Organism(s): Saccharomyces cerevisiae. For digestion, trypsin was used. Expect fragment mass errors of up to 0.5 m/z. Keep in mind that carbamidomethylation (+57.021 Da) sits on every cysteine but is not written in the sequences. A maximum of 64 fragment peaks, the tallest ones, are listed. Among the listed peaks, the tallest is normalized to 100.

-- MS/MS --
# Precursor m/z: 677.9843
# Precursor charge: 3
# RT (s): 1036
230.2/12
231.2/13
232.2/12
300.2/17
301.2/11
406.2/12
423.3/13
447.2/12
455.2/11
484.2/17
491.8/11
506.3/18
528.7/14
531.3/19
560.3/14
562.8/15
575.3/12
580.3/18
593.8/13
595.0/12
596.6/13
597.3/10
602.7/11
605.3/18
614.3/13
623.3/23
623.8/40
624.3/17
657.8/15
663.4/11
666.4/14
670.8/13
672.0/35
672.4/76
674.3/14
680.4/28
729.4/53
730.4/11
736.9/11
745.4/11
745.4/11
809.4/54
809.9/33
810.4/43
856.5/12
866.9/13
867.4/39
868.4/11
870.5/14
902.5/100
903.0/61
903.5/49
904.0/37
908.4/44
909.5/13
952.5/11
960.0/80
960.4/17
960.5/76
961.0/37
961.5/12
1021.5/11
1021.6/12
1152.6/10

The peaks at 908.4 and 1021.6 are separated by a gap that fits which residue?
Observed 113.2, residue mass 113.1, matched to leucine or isoleucine (L/I).

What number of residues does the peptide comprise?
Number of residues: 18.

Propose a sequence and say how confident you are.
1) LDADCVISHLSTDSFHSK	99%

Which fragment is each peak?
[(605.3, "y5"), (908.4, "y8"), (1021.6, "y9"), (623.3, "y11++"), (729.4, "y13++"), (809.4, "y14++"), (866.9, "y15++"), (902.5, "y16++"), (960.0, "y17++"), (300.2, "b3"), (575.3, "b5"), (674.3, "b6"), (506.3, "b9++"), (562.8, "b10++"), (856.5, "b8-H2O"), (597.3, "b11-H2O++"), (672.4, "prec-H2O+++"), (909.5, "y8 isotope")]

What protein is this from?
Uncharacterized membrane protein YNL320W (YNL320W, P42840), residues 131 to 148.

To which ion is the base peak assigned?
m/z 902.5 represents y16++, namely the last 16 residues (ADCVISHLSTDSFHSK), charge 2+.

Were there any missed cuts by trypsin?
It has none.

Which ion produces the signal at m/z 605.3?
m/z 605.3: y5, the last 5 residues (SFHSK), charge 1+.